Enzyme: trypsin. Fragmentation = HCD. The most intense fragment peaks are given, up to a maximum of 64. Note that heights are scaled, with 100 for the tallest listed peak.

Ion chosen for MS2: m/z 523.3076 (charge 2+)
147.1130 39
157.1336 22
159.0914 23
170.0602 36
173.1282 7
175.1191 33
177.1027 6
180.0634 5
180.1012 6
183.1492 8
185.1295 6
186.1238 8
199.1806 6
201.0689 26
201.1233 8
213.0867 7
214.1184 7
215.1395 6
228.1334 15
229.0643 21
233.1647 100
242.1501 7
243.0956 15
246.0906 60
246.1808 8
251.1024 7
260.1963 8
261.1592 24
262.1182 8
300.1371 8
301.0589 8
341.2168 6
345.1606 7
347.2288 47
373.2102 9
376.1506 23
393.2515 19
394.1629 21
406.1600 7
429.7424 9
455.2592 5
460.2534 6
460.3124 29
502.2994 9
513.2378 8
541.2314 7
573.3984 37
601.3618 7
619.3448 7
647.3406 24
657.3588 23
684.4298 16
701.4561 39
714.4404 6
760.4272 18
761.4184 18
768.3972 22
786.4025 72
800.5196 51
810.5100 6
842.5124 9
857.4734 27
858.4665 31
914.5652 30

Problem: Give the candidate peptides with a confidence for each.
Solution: MNVQLISLK (very strong)

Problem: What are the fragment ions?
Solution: 147.1130 y1 | 260.1963 y2 | 347.2288 y3 | 460.3124 y4 | 573.3984 y5 | 701.4561 y6 | 800.5196 y7 | 914.5652 y8 | 246.0906 b2 | 345.1606 b3 | 684.4298 y6-NH3 | 229.0643 b2-NH3 | 341.2168 VQL internal | 455.2592 NVQL internal

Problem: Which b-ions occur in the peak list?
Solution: b2 and b3.